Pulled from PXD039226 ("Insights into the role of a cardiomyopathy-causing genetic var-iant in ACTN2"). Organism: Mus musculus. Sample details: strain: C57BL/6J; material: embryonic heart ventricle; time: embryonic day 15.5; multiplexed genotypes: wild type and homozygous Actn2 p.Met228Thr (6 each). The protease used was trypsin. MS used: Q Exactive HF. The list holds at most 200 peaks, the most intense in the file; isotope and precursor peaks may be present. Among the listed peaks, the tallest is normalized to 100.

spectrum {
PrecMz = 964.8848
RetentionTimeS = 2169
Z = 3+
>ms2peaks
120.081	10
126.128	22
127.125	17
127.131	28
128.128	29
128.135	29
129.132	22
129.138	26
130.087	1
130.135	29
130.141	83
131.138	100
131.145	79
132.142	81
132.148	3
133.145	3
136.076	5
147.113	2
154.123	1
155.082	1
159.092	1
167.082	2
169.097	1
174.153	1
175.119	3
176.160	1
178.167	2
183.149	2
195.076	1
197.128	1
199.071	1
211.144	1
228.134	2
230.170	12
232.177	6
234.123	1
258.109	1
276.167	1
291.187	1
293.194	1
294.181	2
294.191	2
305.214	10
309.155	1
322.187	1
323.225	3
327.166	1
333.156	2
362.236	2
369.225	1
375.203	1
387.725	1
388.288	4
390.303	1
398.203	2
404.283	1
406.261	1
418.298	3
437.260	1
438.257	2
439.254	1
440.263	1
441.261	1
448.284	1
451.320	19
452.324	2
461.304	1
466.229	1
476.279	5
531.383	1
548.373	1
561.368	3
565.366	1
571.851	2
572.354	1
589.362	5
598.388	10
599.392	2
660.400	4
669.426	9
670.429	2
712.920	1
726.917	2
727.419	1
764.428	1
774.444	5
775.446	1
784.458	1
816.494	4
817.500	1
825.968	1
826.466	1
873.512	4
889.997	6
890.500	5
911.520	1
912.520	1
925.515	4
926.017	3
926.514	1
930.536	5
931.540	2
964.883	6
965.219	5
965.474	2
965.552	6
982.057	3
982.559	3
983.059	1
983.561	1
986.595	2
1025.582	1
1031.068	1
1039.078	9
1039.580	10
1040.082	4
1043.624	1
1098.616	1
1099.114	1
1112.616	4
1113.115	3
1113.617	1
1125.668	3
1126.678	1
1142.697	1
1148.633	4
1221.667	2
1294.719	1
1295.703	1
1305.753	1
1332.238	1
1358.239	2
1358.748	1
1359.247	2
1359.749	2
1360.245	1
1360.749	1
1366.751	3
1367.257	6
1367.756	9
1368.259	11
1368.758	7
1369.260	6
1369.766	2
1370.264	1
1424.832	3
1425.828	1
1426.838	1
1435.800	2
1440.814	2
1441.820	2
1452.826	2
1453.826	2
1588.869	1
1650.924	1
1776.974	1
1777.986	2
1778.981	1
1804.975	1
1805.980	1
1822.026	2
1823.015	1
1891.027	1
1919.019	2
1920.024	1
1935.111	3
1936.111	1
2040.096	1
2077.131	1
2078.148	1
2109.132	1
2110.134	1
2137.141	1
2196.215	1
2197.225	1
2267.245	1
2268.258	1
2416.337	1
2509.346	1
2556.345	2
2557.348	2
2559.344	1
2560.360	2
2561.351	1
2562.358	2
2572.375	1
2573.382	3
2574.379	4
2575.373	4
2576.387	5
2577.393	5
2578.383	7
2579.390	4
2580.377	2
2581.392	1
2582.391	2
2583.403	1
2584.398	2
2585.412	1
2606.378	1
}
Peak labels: 120.08: F immonium; 126.13: reporter; 127.13: reporter; 127.13: reporter; 128.13: reporter; 128.14: reporter; 129.13: reporter; 129.14: reporter; 130.14: reporter; 130.14: reporter; 131.14: reporter; 131.15: reporter; 132.14: reporter; 132.15: reporter; 133.15: reporter; 136.08: Y immonium; 228.13: int(NL); 291.19: y2-NH3++; 305.21: tag ion; 309.16: int(PTQ-H2O); 327.17: int(PTQ); 333.16: int(NFA); 362.24: b1; 375.20: int(LNF); 398.20: int(PTQA); 448.28: a2; 451.32: y1; 452.32: y1 M+1; 476.28: b2; 561.37: a3; 571.85: b8++; 572.35: b8++ M+1; 589.36: b3; 598.39: y2; 599.39: y2 M+1; 660.40: b4; 669.43: y3; 670.43: y3 M+1; 726.92: b10++; 727.42: b10++ M+1; 774.44: b5; 775.45: b5 M+1; 816.49: y4; 817.50: y4 M+1; 825.97: b12++; 826.47: b12++ M+1; 873.51: b6; 890.00: b13++; 890.50: b13++ M+1; 925.52: b14++; 926.02: b14++ M+1; 926.51: b14++ M+2; 930.54: y5; 931.54: y5 M+1; 964.88: parent+++; 965.22: parent+++ M+1; 965.55: parent+++ M+2; 982.06: b15++; 982.56: b15++ M+1; 983.06: b15++ M+2; 983.56: b15++ M+3; 986.60: b7; 1039.08: b16++; 1039.58: b16++ M+1; 1040.08: b16++ M+2; 1043.62: y6; 1112.62: b17++; 1113.12: b17++ M+1; 1113.62: b17++ M+2; 1125.67: b8-NH3; 1126.68: b8-NH3 M+1; 1142.70: b8; 1221.67: b19++; 1305.75: b9; 1424.83: a10; 1425.83: a10 M+1; 1426.84: a10 M+2; 1435.80: b10-NH3; 1440.81: y10; 1441.82: y10 M+1; 1452.83: b10; 1453.83: b10 M+1; 1650.92: b12
Candidate sequences:
1) (+304.21)-GNLANVIRYFPTQALNFAFK(+304.21), 99%
PTMs: a TMTpro tag on the N-terminus and a TMTpro tag on K20
Formula: C124[13C]14H212N30[15N]4O33
Calculated monoisotopic mass: 2891.6307 Da
Cleavages seen: 18 of 19
Neutral mass: 2891.633 Da
Order not shown by the fragments: P11-T12